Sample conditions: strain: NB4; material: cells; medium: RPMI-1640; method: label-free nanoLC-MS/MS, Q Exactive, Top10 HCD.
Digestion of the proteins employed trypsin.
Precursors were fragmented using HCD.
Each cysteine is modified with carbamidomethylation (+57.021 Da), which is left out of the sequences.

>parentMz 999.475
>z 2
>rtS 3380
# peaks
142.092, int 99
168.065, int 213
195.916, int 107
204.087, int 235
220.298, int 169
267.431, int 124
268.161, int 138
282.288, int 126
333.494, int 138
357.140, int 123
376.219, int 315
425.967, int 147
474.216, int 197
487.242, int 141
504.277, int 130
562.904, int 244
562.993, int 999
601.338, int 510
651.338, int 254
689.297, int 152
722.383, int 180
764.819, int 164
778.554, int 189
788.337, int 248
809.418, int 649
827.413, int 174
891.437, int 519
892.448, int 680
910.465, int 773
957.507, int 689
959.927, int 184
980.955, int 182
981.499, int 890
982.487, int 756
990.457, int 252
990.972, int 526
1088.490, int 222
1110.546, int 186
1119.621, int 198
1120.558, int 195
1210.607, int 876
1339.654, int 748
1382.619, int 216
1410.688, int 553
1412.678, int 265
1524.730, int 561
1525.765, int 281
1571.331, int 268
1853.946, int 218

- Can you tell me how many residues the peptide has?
  Length: 19 residues.

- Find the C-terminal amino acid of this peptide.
  Lysine (K)

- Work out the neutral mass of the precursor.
  (m/z − 1.00728) × 2 = 1996.935 Da.

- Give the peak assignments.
  376.219 (y3), 504.277 (y4), 722.383 (y6), 809.418 (y7), 910.465 (y8), 981.499 (y9), 1210.607 (y11), 1339.654 (y12), 1410.688 (y13), 1524.730 (y14), 474.216 (b5), 788.337 (b8), 1088.490 (b11), 892.448 (y8-H2O)

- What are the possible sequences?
  1. VN(+0.98)STANAETQATSAFQTQK (confidence 99%)

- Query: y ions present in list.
  y3, y4, y6, y7, y8, y9, y11, y12, y13 and y14.

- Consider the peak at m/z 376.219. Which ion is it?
  The signal at m/z 376.219 corresponds to y3, namely the last 3 residues (TQK), charge 1+.